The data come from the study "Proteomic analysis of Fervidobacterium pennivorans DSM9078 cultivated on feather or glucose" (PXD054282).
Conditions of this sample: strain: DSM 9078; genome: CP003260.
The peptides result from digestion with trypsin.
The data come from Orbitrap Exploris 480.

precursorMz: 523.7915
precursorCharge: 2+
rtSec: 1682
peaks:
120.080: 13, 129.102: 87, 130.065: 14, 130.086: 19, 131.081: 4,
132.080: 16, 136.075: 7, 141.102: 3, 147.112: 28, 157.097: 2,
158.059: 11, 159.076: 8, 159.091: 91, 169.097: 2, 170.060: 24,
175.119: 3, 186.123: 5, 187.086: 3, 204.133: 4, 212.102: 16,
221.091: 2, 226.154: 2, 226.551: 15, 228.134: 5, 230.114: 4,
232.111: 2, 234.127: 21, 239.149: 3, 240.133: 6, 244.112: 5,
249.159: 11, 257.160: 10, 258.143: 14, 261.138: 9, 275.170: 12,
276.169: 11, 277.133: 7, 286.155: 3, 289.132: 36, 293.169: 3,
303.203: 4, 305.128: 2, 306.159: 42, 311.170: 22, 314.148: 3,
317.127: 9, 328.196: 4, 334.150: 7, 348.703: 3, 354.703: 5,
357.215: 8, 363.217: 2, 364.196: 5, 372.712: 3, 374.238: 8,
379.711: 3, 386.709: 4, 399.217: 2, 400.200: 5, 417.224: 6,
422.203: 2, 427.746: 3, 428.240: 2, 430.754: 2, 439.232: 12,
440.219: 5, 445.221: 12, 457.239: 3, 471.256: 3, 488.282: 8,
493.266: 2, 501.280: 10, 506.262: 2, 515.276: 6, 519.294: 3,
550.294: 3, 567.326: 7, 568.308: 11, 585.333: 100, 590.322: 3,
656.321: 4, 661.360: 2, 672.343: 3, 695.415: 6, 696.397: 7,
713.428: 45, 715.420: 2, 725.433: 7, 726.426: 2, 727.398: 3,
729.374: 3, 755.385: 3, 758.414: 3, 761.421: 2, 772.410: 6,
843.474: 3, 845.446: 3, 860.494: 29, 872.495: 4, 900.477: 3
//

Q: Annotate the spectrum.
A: y1+ +K at 147.11 | y2+ +Q at 275.17 | y3+ +V at 374.24 | y4+ +N at 488.28 | y5+ +P at 585.33 | y5++ at 293.17 | y6+ +K at 713.43 | y6++ at 357.22 | y7+ +F at 860.49 | y7++ at 430.75 | b2+ +WF at 334.15 | b6+ at 772.41 | b6++ at 386.71 | b7+ +Q at 900.48 | y1-H2O+ at 129.10 | y1-NH3+ at 130.09 | y2-H2O+ at 257.16 | y2-NH3+ at 258.14 | y4-NH3+ at 471.26 | y5-NH3+ at 568.31 | y6-NH3+ at 696.40 | y6-NH3++ at 348.70 | y7-NH3+ at 843.47 | b3-NH3+ at 445.22 | b5-NH3+ at 656.32 | b6-NH3+ at 755.39 | a2+ at 306.16 | precursor-NH3++ at 515.28 | internal PN at 212.10 | internal KP at 226.15 | internal VQ at 228.13 | internal FK at 276.17 | internal PNV at 311.17 | immonium F at 120.08 | immonium W at 159.09

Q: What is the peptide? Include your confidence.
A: WFKPNVQK
Match confidence: 0.99
Looks chimeric with: LSSPATLNSR (2+, m/z 523.28): y1+ at 175.12 | y5+ at 590.32 | y6+ at 661.36 | y7+ at 758.41 | y8+ at 845.45